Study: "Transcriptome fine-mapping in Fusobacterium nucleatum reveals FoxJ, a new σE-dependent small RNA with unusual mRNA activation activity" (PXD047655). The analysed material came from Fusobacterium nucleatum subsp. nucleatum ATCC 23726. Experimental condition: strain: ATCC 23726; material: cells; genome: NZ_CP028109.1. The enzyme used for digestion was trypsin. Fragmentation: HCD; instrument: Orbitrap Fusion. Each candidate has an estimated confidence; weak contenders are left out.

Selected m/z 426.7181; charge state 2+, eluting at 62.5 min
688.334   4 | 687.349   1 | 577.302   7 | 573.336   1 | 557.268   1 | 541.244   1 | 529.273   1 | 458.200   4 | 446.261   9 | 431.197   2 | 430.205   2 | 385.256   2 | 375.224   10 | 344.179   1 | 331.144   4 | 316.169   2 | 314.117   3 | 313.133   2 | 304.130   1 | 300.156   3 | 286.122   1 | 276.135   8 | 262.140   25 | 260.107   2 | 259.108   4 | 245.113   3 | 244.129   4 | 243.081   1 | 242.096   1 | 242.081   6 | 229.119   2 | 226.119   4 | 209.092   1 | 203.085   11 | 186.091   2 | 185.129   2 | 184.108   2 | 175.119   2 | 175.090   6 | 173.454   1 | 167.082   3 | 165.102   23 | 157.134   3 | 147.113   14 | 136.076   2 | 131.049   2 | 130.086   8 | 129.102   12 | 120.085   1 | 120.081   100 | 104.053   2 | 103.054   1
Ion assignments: imm(M) = 104.053, imm(F) = 120.081, y1-18 = 129.102, y1-17 = 130.086, y1 = 147.113, int AL-28 = 157.134, int MA-28 = 175.090, int AL = 185.129, int MA = 203.085, int LD = 229.119, y2-18 = 244.129, y2-17 = 245.113, b2-17 = 259.108, int QM = 260.107, y2 = 262.140, b2 = 276.135, int ALD = 300.156, int MAL = 316.169, int QMA = 331.144, y6-18^2+ = 344.179, y3 = 375.224, int MALD = 431.197, y4 = 446.261, y5 = 577.302, y6-18 = 687.349, y6-17 = 688.334
Sequences that fit: {"FQMALDK": 0.99}
Precursor mass error: +0.6 ppm
Matched intensity: 77%
Bond coverage: 5 of 6
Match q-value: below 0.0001
Source protein: SH3b domain-containing protein (HMPREF0397_0745, D5RC10)
Precursor neutral mass: 851.422 Da
Order not fixed by the main ion series: F1-Q2